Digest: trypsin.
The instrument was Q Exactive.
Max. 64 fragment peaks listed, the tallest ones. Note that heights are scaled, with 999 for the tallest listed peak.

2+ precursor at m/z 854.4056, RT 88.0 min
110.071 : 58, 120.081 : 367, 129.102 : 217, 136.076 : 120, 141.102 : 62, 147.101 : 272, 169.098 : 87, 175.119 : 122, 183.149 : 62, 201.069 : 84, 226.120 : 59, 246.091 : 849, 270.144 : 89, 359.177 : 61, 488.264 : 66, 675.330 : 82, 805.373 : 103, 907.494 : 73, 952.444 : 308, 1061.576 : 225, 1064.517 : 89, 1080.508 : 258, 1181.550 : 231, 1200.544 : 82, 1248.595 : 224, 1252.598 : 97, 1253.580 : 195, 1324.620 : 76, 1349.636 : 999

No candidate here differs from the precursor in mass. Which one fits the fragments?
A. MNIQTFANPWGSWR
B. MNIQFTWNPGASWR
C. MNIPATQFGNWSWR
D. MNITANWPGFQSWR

MNIPATQFGNWSWR, option C. The b and y ion matches total 5 for A, 5 for B, 10 for C and 6 for D.

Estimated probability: 0.99
Peak identities:
mz,ion
120.081,F immonium
141.102,internal-PA-CO
169.098,internal-PA
175.119,y1
246.091,b2
270.144,internal-PAT
359.177,b3
675.330,y11(2+)
805.373,y6
952.444,y7
1080.508,y8
1181.550,y9
1252.598,y10
1349.636,y11